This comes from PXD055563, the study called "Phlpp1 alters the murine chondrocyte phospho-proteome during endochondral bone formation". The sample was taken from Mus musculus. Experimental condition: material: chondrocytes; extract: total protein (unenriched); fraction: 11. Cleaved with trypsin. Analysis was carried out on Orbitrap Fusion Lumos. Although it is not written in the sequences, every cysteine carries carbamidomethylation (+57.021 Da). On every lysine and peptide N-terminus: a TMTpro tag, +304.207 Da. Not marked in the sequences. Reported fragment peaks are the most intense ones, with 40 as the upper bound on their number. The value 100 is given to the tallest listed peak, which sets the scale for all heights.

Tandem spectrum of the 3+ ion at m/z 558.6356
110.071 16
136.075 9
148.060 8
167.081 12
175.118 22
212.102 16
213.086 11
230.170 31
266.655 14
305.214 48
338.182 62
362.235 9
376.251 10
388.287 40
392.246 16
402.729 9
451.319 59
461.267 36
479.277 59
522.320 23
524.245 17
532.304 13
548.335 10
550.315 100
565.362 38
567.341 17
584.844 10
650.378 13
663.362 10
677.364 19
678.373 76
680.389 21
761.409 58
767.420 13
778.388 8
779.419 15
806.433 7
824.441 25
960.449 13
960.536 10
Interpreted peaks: 451.319 (y1 +K), 565.362 (y2 +N), 680.389 (y3 +D), 767.420 (y4 +S), 824.441 (y5 +G), 392.246 (b1 +S), 479.277 (b2 +S), 550.315 (b3 +A), 678.373 (b4 +Q), 779.419 (b5 +T), 548.335 (y2-NH3), 663.362 (y3-NH3), 806.433 (y5-H2O), 461.267 (b2-H2O), 532.304 (b3-H2O), 761.409 (b5-H2O), 522.320 (a3), 650.378 (a4), 305.214 (intact tag)
Peptide matches:
1) SSAQTAGSDNK, almost certain, 99%
Formula: C56[13C]14H118N16[15N]4O26; Monoisotopic mass: 1672.8877 Da; Backbone bonds with an ion: 10 of 10; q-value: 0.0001; From protein: Thymidine kinase, cytosolic (Tk1, P04184); Observed mass: 1672.885 Da; Residues whose order the peaks leave open: none